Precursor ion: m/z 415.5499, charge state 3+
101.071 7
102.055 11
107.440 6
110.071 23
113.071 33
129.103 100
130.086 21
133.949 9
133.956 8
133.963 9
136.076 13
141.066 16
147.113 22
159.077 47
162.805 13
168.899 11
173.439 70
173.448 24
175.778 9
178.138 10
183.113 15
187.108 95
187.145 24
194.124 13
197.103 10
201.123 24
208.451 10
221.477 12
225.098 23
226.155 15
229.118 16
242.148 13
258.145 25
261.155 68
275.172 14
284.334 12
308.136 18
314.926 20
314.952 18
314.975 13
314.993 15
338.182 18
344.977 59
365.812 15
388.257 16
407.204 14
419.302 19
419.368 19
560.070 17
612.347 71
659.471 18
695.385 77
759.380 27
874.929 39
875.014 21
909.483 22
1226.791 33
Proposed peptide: GTLDVM[Oxidation]SHIQK
Confidence: very strong
PTMs: oxidation on M6
Elemental formula: C52H89N15O18S
Explained intensity: 34%
Taxon: Homo sapiens
Precursor neutral mass: 1243.628 Da
Peak identities:
ion	m/z
y1-H2O	129.103
y6-CH4SO	695.385
y5	612.347
b2	159.077
y6	759.380
y2-NH3	258.145
imm(H)	110.071
y1	147.113
y8-CH4SO	909.483
y1-NH3	130.086
b2-H2O	141.066
y3	388.257
y2	275.172
imm(Q)	101.071

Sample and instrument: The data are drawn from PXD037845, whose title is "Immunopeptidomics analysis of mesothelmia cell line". In terms of species, the sample is from Homo sapiens. No protease was used to prepare these peptides. Note that the instrument was Orbitrap Fusion.